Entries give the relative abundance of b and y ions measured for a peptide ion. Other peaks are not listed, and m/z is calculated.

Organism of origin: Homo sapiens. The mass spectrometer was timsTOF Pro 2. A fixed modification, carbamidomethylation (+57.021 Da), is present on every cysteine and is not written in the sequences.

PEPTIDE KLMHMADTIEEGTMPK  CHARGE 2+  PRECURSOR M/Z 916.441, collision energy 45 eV
<pre>
510.286 : 80 [b4]
641.326 : 75 [b5]
662.318 : 72 [y6]
712.363 : 58 [b6]
827.390 : 66 [b7]
1005.492 : 100 [y9]
1120.519 : 67 [y10]
1170.565 : 34 [b10]
1191.556 : 73 [y11]
1299.607 : 14 [b11]
1457.676 : 62 [b13]
</pre>

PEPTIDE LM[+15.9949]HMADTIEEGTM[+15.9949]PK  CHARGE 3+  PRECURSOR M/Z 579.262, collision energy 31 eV
<pre>
244.166 : 100 [y2]
391.201 : 53 [y3]
408.673 : 63 [b7 2+]
529.226 : 50 [b4]
529.736 : 59 [b9 2+]
549.270 : 42 [y5]
600.263 : 49 [b5]
678.313 : 56 [y6]
715.290 : 51 [b6]
807.355 : 54 [y7]
816.338 : 39 [b7]
920.439 : 19 [y8]
929.422 : 63 [b8]
1058.464 : 14 [b9]
</pre>

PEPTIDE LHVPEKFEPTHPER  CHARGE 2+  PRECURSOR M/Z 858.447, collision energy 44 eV
<pre>
251.150 : 100 [b2]
350.219 : 58 [b3]
401.214 : 26 [y3]
538.273 : 24 [y4]
639.321 : 46 [y5]
736.374 : 22 [y6]
865.416 : 10 [y7]
980.520 : 16 [b8]
1012.485 : 9 [y8]
1140.580 : 23 [y9]
1315.679 : 12 [b11]
1366.675 : 25 [y11]
1465.743 : 19 [y12]
</pre>

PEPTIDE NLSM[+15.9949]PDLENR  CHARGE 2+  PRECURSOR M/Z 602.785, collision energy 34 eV
<pre>
228.134 : 39 [b2]
289.162 : 41 [y2]
315.166 : 39 [b3]
418.204 : 39 [y3]
462.202 : 10 [b4]
531.289 : 56 [y4]
559.254 : 44 [b5]
646.315 : 47 [y5]
743.368 : 100 [y6]
890.404 : 24 [y7]
977.436 : 67 [y8]
1090.520 : 24 [y9]
</pre>

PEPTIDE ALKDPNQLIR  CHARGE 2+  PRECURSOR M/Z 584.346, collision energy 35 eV
<pre>
288.203 : 23 [y2]
401.287 : 22 [y3]
428.250 : 8 [b4]
529.346 : 20 [y4]
643.389 : 26 [y5]
740.441 : 100 [y6]
855.468 : 68 [y7]
983.563 : 31 [y8]
993.573 : 16 [b9]
</pre>

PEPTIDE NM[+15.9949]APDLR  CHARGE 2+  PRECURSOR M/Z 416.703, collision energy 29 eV
<pre>
288.203 : 67 [y2]
403.230 : 36 [y3]
500.283 : 100 [y4]
571.320 : 21 [y5]
718.355 : 29 [y6]
</pre>

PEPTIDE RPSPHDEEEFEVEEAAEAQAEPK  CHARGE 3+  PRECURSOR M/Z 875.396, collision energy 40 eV
<pre>
244.166 : 60 [y2]
254.161 : 55 [b2]
373.208 : 39 [y3]
444.245 : 6 [y4]
539.233 : 61 [b9 2+]
572.304 : 82 [y5]
575.305 : 26 [b5]
612.768 : 34 [b10 2+]
636.309 : 52 [y12 2+]
643.341 : 32 [y6]
677.289 : 100 [b11 2+]
690.332 : 74 [b6]
726.823 : 41 [b12 2+]
772.384 : 27 [y7]
774.365 : 39 [y14 2+]
791.344 : 52 [b13 2+]
819.374 : 39 [b7]
843.421 : 48 [y8]
855.866 : 76 [b14 2+]
891.384 : 60 [b15 2+]
914.458 : 29 [y9]
926.903 : 40 [b16 2+]
948.417 : 12 [b8]
991.424 : 57 [b17 2+]
1026.943 : 39 [b18 2+]
1043.500 : 42 [y10]
1077.460 : 31 [b9]
1090.972 : 36 [b19 2+]
1126.491 : 29 [b20 2+]
1172.543 : 38 [y11]
1191.012 : 60 [b21 2+]
1224.528 : 36 [b10]
1271.611 : 32 [y12]
1353.571 : 38 [b11]
1547.722 : 14 [y14]
</pre>

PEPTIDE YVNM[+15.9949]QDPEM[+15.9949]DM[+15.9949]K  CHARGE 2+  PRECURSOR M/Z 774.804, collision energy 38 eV
<pre>
263.139 : 12 [b2]
294.148 : 95 [y2]
377.182 : 100 [b3]
409.175 : 54 [y3]
524.217 : 10 [b4]
652.276 : 53 [b5]
767.303 : 79 [b6]
782.306 : 53 [y6]
864.356 : 21 [b7]
897.333 : 96 [y7]
993.398 : 61 [b8]
1025.391 : 71 [y8]
1140.434 : 77 [b9]
1172.427 : 59 [y9]
1286.470 : 57 [y10]
</pre>

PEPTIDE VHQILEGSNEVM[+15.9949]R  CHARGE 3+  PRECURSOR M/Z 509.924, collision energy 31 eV
<pre>
237.135 : 36 [b2]
296.184 : 31 [b5 2+]
322.154 : 28 [y2]
365.193 : 100 [b3]
421.223 : 22 [y3]
478.277 : 59 [b4]
489.754 : 46 [b9 2+]
550.265 : 24 [y4]
582.290 : 25 [y10 2+]
591.361 : 26 [b5]
646.319 : 50 [y11 2+]
664.308 : 37 [y5]
677.327 : 19 [b12 2+]
720.404 : 31 [b6]
751.340 : 25 [y6]
777.425 : 21 [b7]
808.362 : 29 [y7]
937.404 : 22 [y8]
978.500 : 4 [b9]
1107.543 : 21 [b10]
</pre>

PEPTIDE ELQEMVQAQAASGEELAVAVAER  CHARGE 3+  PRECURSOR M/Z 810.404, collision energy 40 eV
<pre>
243.134 : 100 [b2]
304.162 : 49 [y2]
371.193 : 97 [b3]
375.199 : 75 [y3]
474.267 : 78 [y4]
500.235 : 70 [b4]
545.304 : 70 [y5]
615.820 : 53 [y12 2+]
631.276 : 56 [b5]
644.373 : 99 [y6]
715.410 : 96 [y7]
730.344 : 85 [b6]
786.405 : 29 [y16 2+]
828.494 : 71 [y8]
858.403 : 64 [b7]
929.440 : 62 [b8]
957.536 : 54 [y9]
1057.498 : 16 [b9]
1086.579 : 29 [y10]
1128.535 : 55 [b10]
1143.600 : 47 [y11]
1199.573 : 75 [b11]
1230.632 : 55 [y12]
1286.604 : 37 [b12]
1301.670 : 51 [y13]
1372.707 : 93 [y14]
1472.669 : 8 [b14]
1500.765 : 45 [y15]
</pre>

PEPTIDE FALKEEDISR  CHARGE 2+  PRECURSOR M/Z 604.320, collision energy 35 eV
<pre>
332.197 : 45 [b3]
375.235 : 63 [y3]
460.292 : 58 [b4]
490.262 : 63 [y4]
589.334 : 46 [b5]
619.305 : 41 [y5]
718.377 : 38 [b6]
748.347 : 53 [y6]
833.404 : 52 [b7]
876.442 : 100 [y7]
946.488 : 14 [b8]
989.526 : 93 [y8]
1033.520 : 36 [b9]
</pre>

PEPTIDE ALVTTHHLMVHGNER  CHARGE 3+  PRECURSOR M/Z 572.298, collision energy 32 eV
<pre>
437.251 : 56 [b8 2+]
475.226 : 45 [y4]
612.285 : 74 [y5]
615.301 : 95 [y10 2+]
623.351 : 58 [b6]
711.353 : 47 [y6]
716.349 : 52 [y12 2+]
765.883 : 100 [y13 2+]
842.394 : 66 [y7]
873.494 : 66 [b8]
955.478 : 43 [y8]
1092.537 : 59 [y9]
</pre>